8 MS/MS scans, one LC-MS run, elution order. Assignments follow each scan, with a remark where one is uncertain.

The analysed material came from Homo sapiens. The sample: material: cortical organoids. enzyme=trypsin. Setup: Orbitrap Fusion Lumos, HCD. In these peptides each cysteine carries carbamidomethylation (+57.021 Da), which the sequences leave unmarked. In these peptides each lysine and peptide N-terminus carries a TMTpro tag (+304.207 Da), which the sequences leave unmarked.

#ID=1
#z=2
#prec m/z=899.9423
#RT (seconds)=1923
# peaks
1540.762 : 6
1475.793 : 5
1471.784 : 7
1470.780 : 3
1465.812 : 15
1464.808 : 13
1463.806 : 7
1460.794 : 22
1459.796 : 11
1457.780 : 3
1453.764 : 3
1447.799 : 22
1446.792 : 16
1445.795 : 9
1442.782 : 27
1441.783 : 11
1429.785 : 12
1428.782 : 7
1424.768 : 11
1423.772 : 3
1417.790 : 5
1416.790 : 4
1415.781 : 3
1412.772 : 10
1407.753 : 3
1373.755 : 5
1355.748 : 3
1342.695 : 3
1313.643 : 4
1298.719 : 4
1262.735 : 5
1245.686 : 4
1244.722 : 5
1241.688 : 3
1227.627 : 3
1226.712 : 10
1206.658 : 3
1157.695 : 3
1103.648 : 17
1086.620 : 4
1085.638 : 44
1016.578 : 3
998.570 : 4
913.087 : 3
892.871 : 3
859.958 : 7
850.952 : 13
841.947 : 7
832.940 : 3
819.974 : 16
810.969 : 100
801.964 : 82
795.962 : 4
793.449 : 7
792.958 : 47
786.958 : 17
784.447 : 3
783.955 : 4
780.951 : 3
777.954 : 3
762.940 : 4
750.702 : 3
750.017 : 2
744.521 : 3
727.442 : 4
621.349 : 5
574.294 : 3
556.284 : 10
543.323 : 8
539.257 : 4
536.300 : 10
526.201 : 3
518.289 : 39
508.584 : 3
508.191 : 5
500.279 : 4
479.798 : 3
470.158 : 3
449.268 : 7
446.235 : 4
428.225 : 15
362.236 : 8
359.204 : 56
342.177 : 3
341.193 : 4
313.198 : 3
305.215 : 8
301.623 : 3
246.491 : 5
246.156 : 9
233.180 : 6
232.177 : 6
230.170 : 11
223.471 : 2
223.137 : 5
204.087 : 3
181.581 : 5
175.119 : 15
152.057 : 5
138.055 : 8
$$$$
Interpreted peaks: y_1 +R 175.12, y_3 +PS 359.20, y_4 +S[Phospho] 526.20, b_1 +G 362.24, b_2 +S 449.27, y_3-H2O 341.19, y_3-NH3 342.18, y_4-H3PO4 428.23, y_4-H2O 508.19, y_5-H3PO4 556.28, y_7-H3PO4 1085.64, y_7-H3PO4 2+ 543.32, b_3-H3PO4 518.29, b_7-H3PO4 1342.70, prec-H3PO4 2+ 850.95, tag ion 305.22
Possible sequences:
1. GSS[Phospho]PKQS[Phospho]PSR (98%)
Molecular formula: C57[13C]14H123N17[15N]4O28P2 | Monoisotopic mass: 1797.8673 Da | Bond coverage: 5 of 9 | Neutral mass: 1797.870 Da

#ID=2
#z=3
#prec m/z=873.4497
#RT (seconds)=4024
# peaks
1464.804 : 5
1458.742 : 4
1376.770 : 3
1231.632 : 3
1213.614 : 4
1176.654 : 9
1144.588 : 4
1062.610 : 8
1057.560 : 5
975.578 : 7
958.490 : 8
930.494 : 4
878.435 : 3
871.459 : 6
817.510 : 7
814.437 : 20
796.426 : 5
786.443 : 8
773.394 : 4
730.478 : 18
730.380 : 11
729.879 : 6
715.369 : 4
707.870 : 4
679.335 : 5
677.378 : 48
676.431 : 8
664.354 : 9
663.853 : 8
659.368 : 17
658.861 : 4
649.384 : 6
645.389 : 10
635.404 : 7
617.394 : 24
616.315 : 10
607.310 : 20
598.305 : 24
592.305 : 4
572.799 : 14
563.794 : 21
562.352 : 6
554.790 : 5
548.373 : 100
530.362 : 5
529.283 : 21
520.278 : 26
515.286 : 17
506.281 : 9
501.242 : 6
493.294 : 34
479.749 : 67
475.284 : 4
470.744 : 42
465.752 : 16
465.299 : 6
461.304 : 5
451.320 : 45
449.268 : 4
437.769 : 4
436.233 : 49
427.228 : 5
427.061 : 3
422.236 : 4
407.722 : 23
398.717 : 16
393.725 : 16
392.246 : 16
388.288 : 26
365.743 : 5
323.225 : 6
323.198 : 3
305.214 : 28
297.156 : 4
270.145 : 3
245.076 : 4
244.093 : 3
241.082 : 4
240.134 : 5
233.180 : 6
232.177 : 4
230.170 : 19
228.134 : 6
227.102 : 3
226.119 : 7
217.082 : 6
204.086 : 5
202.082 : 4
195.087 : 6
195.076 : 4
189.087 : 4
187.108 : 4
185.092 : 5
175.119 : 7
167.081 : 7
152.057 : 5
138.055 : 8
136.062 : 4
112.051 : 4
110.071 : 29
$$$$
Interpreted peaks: y_1 +K 451.32, y_2 +P 548.37, y_3 +S[Phospho] 715.37, b_1 +S 392.25, b_2 +T 493.29, b_4 +PS 677.38, b_5 +H 814.44, b_5 2+ 407.72, b_6 +G 871.46, b_6 2+ 436.23, b_7 +S 958.49, b_7 2+ 479.75, b_8 +V 1057.56, b_8 2+ 529.28, b_9 +S 1144.59, b_9 2+ 572.80, b_10 +S 1231.63, b_10 2+ 616.32, b_12 +LN 1458.74, b_12 2+ 729.88, b_13 2+ +S 773.39, y_2-H2O 530.36, y_3-H3PO4 617.39, y_4-H3PO4 730.48, y_4-H3PO4 2+ 365.74, y_5-H3PO4 817.51, y_6-H3PO4 2+ 437.77, y_7-H3PO4 975.58, y_8-H3PO4 1062.61, y_9-H3PO4 1176.65, y_11-H3PO4 1376.77, b_2-H2O 475.28, b_4-H2O 659.37, b_5-H2O 796.43, b_5-H2O 2+ 398.72, b_6-H2O 2+ 427.23, b_7-H2O 2+ 470.74, b_8-H2O 2+ 520.28, b_9-H2O 2+ 563.79, b_10-H2O 1213.61, b_10-H2O 2+ 607.31, b_11-H2O 2+ 663.85, a_2 465.30, a_3 562.35, a_4 649.38, a_5 786.44, a_7 930.49, PS-H2O internal 167.08, PS internal 185.09, SV internal 187.11, ST internal 189.09, HG internal 195.09, NS internal 202.08, LN internal 228.13, immonium H 110.07, tag ion 305.21, b_11-H2O 2+ isotope 664.35
Possible sequences:
1. STPSHGSVSSLNSTGSLS[Phospho]PK (99%)
Molecular formula: C95[13C]14H183N26[15N]4O41P | Monoisotopic mass: 2617.3246 Da | Bond coverage: 14 of 19 | Neutral mass: 2617.327 Da

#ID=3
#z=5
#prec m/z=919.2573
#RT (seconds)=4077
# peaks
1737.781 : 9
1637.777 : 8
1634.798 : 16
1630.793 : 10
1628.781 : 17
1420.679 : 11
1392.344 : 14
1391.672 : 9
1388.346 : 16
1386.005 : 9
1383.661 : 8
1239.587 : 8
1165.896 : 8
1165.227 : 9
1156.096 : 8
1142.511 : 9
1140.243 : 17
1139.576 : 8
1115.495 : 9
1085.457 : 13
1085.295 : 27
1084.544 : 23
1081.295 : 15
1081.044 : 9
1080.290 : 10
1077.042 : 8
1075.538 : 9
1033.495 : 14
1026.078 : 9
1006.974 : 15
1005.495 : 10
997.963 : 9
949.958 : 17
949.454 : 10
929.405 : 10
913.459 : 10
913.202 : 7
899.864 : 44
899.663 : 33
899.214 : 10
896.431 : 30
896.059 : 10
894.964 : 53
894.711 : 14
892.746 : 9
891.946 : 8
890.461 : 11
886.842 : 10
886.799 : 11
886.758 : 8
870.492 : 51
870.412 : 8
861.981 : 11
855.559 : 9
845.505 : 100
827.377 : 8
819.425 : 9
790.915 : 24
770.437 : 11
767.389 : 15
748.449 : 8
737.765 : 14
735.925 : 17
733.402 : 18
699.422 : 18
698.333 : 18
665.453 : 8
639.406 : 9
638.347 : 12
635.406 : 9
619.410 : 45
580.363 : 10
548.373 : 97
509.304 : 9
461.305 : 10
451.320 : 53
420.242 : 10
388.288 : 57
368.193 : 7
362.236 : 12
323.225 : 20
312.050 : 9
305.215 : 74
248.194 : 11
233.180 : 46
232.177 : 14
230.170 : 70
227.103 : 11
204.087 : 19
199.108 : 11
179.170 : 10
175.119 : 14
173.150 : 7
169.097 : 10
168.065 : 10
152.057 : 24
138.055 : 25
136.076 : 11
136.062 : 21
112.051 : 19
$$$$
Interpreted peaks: y_1 +K 451.32, y_2 +P 548.37, y_3 +A 619.41, y_4 +E 748.45, y_5 +P 845.51, y_6 2+ +K 639.41, y_7 2+ +K 855.56, y_10 3+ +EQE 699.42, y_11 3+ +D 737.77, b_1 +G 362.24, b_2 +F 509.30, b_3 +E 638.35, b_4 +E 767.39, b_5 +E 896.43, b_6 +H 1033.50, b_7 2+ +K 733.40, b_8 2+ +D 790.92, b_10 2+ +SD 891.95, b_11 2+ +D 949.45, b_12 2+ +D 1006.97, b_12-H2O 2+ 997.96, b_15-H3PO4 2+ 1142.51, a_6 1005.50, prec-H3PO4 5+ 899.66, tag ion 305.22, prec-H3PO4 5+ isotope 899.86, b_11 2+ isotope 949.96
Possible sequences:
1. GFEEEHKDSDDDS[Phospho]SDDEQEKKPEAPK (50%)
2. GFEEEHKDSDDDSS[Phospho]DDEQEKKPEAPK (45%)
Positional isomers that this scan does not fully resolve.
Neutral mass: 4591.250 Da

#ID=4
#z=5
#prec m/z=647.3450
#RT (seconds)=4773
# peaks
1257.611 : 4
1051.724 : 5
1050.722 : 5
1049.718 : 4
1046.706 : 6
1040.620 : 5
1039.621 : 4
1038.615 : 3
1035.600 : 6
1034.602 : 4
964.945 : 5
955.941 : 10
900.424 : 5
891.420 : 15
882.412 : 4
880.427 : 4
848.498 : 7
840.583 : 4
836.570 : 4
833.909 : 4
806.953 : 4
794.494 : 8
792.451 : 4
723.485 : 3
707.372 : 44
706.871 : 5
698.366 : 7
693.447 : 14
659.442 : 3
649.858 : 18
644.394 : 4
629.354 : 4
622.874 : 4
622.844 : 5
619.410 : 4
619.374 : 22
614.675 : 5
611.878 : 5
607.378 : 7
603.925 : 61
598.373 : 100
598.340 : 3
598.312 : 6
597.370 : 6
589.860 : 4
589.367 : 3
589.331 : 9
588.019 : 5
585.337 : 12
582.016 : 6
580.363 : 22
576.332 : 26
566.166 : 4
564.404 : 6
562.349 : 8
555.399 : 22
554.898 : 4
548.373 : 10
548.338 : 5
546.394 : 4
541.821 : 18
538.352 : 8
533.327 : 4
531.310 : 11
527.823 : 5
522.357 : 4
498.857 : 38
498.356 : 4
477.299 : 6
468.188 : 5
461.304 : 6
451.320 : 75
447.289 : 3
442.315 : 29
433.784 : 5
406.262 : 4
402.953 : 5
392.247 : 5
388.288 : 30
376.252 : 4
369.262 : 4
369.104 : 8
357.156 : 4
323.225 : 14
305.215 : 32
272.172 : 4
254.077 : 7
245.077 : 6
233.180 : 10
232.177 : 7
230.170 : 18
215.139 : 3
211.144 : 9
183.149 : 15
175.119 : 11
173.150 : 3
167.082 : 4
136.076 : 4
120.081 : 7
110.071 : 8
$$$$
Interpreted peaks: y_1 +K 451.32, y_2 2+ +K 442.32, y_3 2+ +I 498.86, y_4 2+ +L 555.40, y_5 2+ +P 603.93, y_5 3+ 402.95, b_1 2+ +K 369.26, b_2 2+ +E 433.78, b_3 2+ +S 477.30, b_4 2+ +E 541.82, b_5 2+ +S 585.34, b_6 2+ +E 649.86, b_7 2+ +D 707.37, y_6-H2O 2+ 659.44, b_5-H2O 2+ 576.33, b_7-H2O 2+ 698.37, b_11-H3PO4 2+ 900.42, b_12-H3PO4 2+ 964.95, tag ion 305.22
Possible sequences:
1. KESESEDSS[Phospho]DDEPLIKK (55%)
2. KESESEDS[Phospho]SDDEPLIKK (40%)
Positional isomers that this scan does not fully resolve.
Neutral mass: 3231.689 Da

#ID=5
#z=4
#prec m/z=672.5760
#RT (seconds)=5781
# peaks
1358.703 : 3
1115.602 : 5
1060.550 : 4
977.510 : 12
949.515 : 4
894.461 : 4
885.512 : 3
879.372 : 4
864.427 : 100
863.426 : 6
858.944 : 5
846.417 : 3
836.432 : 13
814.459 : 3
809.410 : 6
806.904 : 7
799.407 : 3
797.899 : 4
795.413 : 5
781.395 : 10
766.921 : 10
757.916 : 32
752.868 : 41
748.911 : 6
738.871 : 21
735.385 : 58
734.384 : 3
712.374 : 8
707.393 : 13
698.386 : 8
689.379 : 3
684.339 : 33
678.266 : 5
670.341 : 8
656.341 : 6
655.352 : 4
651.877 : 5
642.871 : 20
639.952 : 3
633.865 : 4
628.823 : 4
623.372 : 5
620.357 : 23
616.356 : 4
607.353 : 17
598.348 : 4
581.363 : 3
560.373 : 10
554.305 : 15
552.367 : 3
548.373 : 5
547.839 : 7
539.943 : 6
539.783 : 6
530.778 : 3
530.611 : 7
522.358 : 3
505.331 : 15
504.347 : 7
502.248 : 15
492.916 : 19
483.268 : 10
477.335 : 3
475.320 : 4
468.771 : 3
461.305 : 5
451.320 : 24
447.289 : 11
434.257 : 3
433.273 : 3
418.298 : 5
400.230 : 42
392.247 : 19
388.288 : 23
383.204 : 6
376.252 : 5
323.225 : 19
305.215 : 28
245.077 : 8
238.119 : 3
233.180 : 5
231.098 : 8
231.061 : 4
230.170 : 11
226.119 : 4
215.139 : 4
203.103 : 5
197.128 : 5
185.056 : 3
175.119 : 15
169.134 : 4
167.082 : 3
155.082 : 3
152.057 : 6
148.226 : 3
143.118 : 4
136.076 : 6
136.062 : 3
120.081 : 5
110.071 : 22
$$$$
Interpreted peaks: y_1 +R 175.12, y_3 +PQ 400.23, b_1 +S 392.25, b_2 +I 505.33, b_3 +D 620.36, b_4 +D 735.39, b_5 +E 864.43, b_6 +I 977.51, y_3-NH3 383.20, y_4-H3PO4 483.27, y_5-H3PO4 554.31, y_6-H3PO4 655.35, y_7-H3PO4 712.37, y_8-H3PO4 799.41, y_8-H2O 879.37, y_9-H3PO4 2+ 616.36, y_9-H2O 2+ 656.34, y_10-H3PO4 2+ 651.88, y_12-H3PO4 2+ 806.90, b_5-H2O 846.42, b_7-H3PO4 1060.55, a_2 477.34, a_4 707.39, a_5 836.43, a_6 949.52, tag ion 305.22
Possible sequences:
1. SIDDEIT[Phospho]EAKSGTAT[Phospho]PQR (90%)
2. SIDDEITEAKS[Phospho]GTAT[Phospho]PQR (10%)
Positional isomers that this scan does not fully resolve.
Molecular formula: C94[13C]14H183N25[15N]4O45P2 | Monoisotopic mass: 2686.2749 Da | Bond coverage: 8 of 17 | Neutral mass: 2686.275 Da

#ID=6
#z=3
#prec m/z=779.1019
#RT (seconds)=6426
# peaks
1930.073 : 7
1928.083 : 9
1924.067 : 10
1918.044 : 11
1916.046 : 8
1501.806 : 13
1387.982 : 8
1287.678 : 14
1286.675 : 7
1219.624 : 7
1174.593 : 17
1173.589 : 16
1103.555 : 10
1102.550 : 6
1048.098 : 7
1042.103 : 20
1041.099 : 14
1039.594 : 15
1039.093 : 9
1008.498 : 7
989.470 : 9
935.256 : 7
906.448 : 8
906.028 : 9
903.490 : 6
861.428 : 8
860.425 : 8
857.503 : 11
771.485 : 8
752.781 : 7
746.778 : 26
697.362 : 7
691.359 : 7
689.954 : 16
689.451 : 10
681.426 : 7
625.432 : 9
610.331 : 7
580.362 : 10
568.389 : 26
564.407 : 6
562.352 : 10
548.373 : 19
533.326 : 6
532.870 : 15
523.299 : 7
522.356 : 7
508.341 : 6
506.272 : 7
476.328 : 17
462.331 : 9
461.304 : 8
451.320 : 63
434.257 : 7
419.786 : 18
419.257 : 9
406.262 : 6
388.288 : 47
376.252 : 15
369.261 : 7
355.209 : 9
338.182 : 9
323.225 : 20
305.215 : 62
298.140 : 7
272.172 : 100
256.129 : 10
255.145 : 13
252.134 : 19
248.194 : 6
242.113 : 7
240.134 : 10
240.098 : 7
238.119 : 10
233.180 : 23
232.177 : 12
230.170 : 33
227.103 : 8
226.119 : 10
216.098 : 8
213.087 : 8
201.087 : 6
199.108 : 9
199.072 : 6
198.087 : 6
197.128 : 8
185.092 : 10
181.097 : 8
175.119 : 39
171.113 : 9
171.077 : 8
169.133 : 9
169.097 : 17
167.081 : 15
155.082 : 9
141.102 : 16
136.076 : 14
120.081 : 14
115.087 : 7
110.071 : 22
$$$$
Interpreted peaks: y_1 +R 175.12, y_2 +P 272.17, b_1 2+ +K 369.26, b_2 2+ +T 419.79, b_3 2+ +I 476.33, b_4 2+ +L 532.87, b_5 2+ +A 568.39, b_7 2+ +LE 689.45, y_2-NH3 255.15, y_3-H3PO4 355.21, y_5-H3PO4 523.30, y_6-H3PO4 610.33, y_7-H3PO4 697.36, y_8-H3PO4 860.43, y_9-H3PO4 989.47, y_10-H3PO4 1102.55, y_11-H3PO4 1173.59, y_12-H3PO4 1286.68, SPA-H2O internal 238.12, SPA internal 256.13, immonium Y 136.08, tag ion 305.22, y_8-H3PO4 isotope 861.43, y_11-H3PO4 isotope 1174.59
Possible sequences:
1. KTILALEYSSPAT[Phospho]PR (95%)
Molecular formula: C90[13C]14H174N21[15N]4O32P | Monoisotopic mass: 2334.2845 Da | Bond coverage: 8 of 14 | Neutral mass: 2334.284 Da

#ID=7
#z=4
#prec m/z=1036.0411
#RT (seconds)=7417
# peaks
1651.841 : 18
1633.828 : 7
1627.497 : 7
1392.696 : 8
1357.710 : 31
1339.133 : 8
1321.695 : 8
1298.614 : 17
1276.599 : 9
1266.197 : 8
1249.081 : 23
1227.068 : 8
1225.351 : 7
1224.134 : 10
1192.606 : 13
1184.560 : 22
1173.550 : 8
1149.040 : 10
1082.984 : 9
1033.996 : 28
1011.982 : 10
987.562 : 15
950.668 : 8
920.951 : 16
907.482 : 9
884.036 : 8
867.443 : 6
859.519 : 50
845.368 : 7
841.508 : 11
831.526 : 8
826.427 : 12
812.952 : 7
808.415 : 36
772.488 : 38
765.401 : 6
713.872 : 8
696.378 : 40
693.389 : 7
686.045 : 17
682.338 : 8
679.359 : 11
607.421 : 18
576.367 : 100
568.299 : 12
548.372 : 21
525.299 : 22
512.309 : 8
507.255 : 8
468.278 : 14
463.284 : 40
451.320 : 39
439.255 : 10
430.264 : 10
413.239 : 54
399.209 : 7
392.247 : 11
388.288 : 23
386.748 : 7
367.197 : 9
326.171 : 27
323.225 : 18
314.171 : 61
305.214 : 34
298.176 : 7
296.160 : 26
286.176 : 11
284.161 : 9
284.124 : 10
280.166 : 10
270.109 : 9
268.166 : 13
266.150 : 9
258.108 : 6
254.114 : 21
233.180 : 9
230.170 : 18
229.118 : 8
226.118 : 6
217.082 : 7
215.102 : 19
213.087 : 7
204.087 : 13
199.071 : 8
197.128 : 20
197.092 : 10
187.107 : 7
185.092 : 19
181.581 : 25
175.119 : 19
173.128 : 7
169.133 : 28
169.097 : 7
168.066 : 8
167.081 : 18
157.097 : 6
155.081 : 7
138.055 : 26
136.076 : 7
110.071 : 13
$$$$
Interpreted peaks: y_1 +K 451.32, y_2 +R 607.42, y_5 +QHD 987.56, y_9 1357.71, y_9 2+ 679.36, b_1 +S 392.25, b_2 +A 463.28, b_3 +L 576.37, b_5 +PV 772.49, b_6 +S 859.52, y_10-H3PO4 2+ 713.87, y_12-H3PO4 1651.84, y_12-H3PO4 2+ 826.43, y_21-H3PO4 2+ 1321.70, b_6-H2O 841.51, a_3 548.37, a_6 831.53, PVS-H2O internal 266.15, APV internal 268.17, PSI-H2O internal 280.17, PVS internal 284.16, PSI internal 298.18, PVE internal 326.17, PVEI internal 439.26, PVEIE internal 568.30, PVEIEN internal 682.34, immonium H 110.07, tag ion 305.21
Possible sequences:
1. SALPVSPSISSAPVPVEIENLPQS[Phospho]PGTDQHDRK (85%)
2. SALPVS[Phospho]PSISSAPVPVEIENLPQSPGTDQHDRK (5%)
Positional isomers that this scan does not fully resolve.
Molecular formula: C165[13C]14H293N44[15N]4O61P | Monoisotopic mass: 4140.1389 Da | Bond coverage: 9 of 32 | Neutral mass: 4140.135 Da

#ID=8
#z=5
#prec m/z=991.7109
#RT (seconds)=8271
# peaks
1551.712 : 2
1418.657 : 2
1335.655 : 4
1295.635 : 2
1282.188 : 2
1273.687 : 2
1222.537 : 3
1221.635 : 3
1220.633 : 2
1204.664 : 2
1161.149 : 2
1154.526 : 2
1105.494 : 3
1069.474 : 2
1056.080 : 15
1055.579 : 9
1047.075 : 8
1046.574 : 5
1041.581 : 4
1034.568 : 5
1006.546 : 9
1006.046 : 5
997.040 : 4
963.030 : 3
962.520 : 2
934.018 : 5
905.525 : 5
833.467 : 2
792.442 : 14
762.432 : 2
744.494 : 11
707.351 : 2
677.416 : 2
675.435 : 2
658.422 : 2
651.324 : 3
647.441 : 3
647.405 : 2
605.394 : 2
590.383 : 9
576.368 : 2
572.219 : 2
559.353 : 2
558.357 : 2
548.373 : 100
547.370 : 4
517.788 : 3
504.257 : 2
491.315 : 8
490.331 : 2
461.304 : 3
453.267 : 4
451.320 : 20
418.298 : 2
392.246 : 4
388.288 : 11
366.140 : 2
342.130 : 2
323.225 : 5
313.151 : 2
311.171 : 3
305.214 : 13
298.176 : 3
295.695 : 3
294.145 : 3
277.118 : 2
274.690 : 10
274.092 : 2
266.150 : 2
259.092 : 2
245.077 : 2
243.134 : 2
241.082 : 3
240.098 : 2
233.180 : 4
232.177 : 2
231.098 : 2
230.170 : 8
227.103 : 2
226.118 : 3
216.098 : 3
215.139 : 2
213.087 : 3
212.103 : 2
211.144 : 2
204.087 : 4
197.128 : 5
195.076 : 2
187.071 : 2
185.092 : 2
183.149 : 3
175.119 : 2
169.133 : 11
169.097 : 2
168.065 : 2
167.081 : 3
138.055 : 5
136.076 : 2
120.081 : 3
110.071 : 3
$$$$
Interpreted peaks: y_1 +K 451.32, y_2 +P 548.37, y_2 2+ 274.69, y_3 +V 647.44, y_4 +P 744.49, b_1 +S 392.25, b_2 +V 491.32, b_3 +V 590.38, b_4 +S 677.42, b_5 +D 792.44, b_6 +L 905.53, b_7 +E 1034.57, b_9 +AD 1220.63, b_10 +D 1335.66, b_12 2+ +VK 934.02, b_13 2+ +G 962.52, b_14 2+ +S 1006.05, b_15 2+ +V 1055.58, b_14-H2O 2+ 997.04, b_15-H2O 2+ 1046.57, b_15-NH3 2+ 1047.08, b_20-H3PO4 2+ 1282.19, PA internal 169.10, VP-CO internal 169.13, PL-CO internal 183.15, PD-CO internal 185.09, AD internal 187.07, VP internal 197.13, PL internal 211.14, NP internal 212.10, PD internal 213.09, IT internal 215.14, TN internal 216.10, ET internal 231.10, LE internal 243.13, DE internal 245.08, PPA internal 266.15, PLS internal 298.18, NPV internal 311.17, TNP internal 313.15, PDE internal 342.13, KG internal 490.33, PPATH internal 504.26, PDETE internal 572.22, DVK internal 647.41, PPATHF internal 651.32, DDVK internal 762.43, immonium H 110.07, immonium F 120.08, tag ion 305.21, b_13 2+ isotope 963.03, b_14 2+ isotope 1006.55, b_15 2+ isotope 1056.08, b_9 isotope 1221.64
Possible sequences:
1. SVVSDLEADDVKGSVPLSSS[Phospho]PPATHFPDETEITNPVPK (45%)
2. SVVSDLEADDVKGSVPLS[Phospho]SSPPATHFPDETEITNPVPK (10%)
3. SVVSDLEADDVKGSVPLSS[Phospho]SPPATHFPDETEITNPVPK (10%)
4. SVVSDLEADDVKGS[Phospho]VPLSSSPPATHFPDETEITNPVPK (5%)
5. another sequence or form (30%)
Positional isomers that this scan does not fully resolve.
Neutral mass: 4953.518 Da